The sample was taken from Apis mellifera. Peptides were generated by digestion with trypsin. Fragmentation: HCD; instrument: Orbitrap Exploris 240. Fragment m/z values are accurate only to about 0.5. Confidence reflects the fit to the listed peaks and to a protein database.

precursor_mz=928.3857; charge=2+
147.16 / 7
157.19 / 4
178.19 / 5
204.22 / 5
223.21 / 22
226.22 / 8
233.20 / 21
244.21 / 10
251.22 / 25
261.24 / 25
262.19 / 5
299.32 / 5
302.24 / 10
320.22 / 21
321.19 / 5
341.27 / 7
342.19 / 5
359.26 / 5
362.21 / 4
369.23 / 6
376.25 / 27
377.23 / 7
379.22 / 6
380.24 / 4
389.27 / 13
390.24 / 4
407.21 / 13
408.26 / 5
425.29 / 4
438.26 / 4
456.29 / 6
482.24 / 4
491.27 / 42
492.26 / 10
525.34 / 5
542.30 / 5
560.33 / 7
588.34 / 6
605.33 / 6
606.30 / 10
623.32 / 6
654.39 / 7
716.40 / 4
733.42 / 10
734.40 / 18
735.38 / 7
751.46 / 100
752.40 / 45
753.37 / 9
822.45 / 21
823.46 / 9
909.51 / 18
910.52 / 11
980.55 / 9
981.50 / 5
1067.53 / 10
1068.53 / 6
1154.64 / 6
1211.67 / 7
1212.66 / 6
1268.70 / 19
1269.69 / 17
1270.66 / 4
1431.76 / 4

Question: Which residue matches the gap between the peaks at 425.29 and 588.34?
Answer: Taking the difference yields 163.05, in agreement with tyrosine (Y), residue mass 163.06.

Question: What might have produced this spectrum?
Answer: YSSSYGGSSASAPYDDNK
Match confidence: 99%

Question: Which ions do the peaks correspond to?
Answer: y1 147.16; y2 261.24; y3 376.25; y4 491.27; y5 654.39; y6 751.46; y7 822.45; y8 909.51; y9 980.55; y10 1067.53; y11 1154.64; y12 1211.67; y12 2+ 606.30; y13 1268.70; y14 1431.76; y14 2+ 716.40; b2 251.22; b4 425.29; b5 588.34; y2-NH3 244.21; y3-NH3 359.26; y6-H2O 733.42; y6-NH3 734.40; y10-H2O 2+ 525.34; b2-H2O 233.20; b3-H2O 320.22; b4-H2O 407.21; a2 223.21; a5 560.33; y3 13C 377.23; y4 13C 492.26; y6-NH3 13C 735.38; y6 13C 752.40; y7 13C 823.46; y8 13C 910.52; y9 13C 981.50; y10 13C 1068.53; y12 13C 1212.66; y13 13C 1269.69

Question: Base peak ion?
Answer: The ion at m/z 751.46 is y6, corresponding to the last 6 residues (PYDDNK), charge 1+.

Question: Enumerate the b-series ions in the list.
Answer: b2, b4 and b5.